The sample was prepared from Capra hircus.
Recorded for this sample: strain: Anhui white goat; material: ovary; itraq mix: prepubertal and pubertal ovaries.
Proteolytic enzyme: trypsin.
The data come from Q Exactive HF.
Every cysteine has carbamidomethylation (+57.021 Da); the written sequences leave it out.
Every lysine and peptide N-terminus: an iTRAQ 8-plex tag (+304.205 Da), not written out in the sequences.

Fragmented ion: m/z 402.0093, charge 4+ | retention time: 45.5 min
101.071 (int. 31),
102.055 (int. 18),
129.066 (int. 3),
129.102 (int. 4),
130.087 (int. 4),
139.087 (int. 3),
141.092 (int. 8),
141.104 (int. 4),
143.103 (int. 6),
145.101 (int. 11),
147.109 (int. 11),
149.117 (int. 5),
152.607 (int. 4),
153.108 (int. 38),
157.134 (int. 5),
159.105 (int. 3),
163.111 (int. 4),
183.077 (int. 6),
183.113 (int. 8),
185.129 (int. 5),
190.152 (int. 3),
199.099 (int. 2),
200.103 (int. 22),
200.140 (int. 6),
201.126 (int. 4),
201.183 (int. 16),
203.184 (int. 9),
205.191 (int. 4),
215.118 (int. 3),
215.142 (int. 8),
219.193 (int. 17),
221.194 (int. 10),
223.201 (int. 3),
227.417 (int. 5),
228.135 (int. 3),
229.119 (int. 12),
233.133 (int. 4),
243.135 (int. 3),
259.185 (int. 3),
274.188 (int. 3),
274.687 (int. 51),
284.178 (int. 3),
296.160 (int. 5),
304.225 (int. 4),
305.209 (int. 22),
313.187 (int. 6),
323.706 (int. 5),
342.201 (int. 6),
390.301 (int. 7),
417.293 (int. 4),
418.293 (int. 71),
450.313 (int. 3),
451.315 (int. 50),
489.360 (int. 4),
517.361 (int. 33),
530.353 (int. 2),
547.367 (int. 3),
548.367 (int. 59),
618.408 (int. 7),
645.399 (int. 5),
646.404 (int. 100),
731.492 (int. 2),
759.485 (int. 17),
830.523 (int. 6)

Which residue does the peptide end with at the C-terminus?
K (lysine).

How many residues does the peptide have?
Length: 9 residues.

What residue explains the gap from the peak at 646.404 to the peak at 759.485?
Observed 113.081, residue mass 113.084, matched to leucine or isoleucine (L/I).

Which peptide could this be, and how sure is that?
LVEIAQVPK (prob. 99%)

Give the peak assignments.
y1 +K at 451.315 | y2 +P at 548.367 | y2++ at 274.687 | b1 +L at 418.293 | b2 +V at 517.361 | b3 +E at 646.404 | b4 +I at 759.485 | b5 +A at 830.523 | y2-H2O at 530.353 | a1 at 390.301 | a3 at 618.408 | a4 at 731.492 | IA-CO internal at 157.134 | IA internal at 185.129 | AQ internal at 200.103 | QV-CO internal at 200.140 | QV internal at 228.135 | VE internal at 229.119 | EI internal at 243.135 | IAQ internal at 313.187 | VEI internal at 342.201 | Imm-Q at 101.071 | Imm-E at 102.055 | tag ion at 305.209

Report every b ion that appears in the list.
b1, b2, b3, b4 and b5.

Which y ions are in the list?
y1 and y2.

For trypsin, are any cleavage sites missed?
None were missed.

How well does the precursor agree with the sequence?
The theoretical m/z is 402.0103, which gives an error of -2.6 ppm.